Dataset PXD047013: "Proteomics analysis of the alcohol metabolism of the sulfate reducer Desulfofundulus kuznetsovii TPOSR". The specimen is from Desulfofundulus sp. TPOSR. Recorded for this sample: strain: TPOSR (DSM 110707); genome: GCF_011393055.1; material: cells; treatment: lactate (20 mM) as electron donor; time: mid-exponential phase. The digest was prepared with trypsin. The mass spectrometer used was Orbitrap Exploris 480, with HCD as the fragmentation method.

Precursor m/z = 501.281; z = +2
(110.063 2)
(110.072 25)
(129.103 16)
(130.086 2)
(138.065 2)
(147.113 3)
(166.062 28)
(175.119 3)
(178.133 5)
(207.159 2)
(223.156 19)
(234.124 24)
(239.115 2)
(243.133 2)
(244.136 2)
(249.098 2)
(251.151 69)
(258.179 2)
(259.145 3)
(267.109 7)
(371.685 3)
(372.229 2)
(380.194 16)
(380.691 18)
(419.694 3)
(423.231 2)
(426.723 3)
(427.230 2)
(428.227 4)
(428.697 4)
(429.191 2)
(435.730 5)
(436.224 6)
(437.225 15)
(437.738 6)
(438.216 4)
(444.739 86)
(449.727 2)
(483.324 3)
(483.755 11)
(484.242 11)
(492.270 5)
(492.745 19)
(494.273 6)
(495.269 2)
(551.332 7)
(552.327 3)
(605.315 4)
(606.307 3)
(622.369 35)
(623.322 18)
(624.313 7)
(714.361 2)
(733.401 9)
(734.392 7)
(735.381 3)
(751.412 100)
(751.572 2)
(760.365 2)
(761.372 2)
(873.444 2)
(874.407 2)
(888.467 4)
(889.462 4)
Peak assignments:
- 147.113: y1
- 551.332: y4
- 622.369: y5
- 751.412: y6
- 888.467: y7
- 444.739: y7++
- 251.151: b2
- 380.194: b3
- 428.227: b7++
- 129.103: y1-H2O
- 130.086: y1-NH3
- 733.401: y6-H2O
- 734.392: y6-NH3
- 435.730: y7-H2O++
- 436.224: y7-NH3++
- 223.156: a2
- 239.115: internal HE-CO
- 249.098: internal HE-H2O
- 267.109: internal HE
- 110.072: immonium H
- 889.462: y7 M+1
Match: LHEATFRK
P(correct): 99%
Lower-ranked matches: nothing close
PTMs: none
Theoretical neutral mass: 1000.5454 Da
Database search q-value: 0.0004
Residues whose order the peaks leave open: T5-R7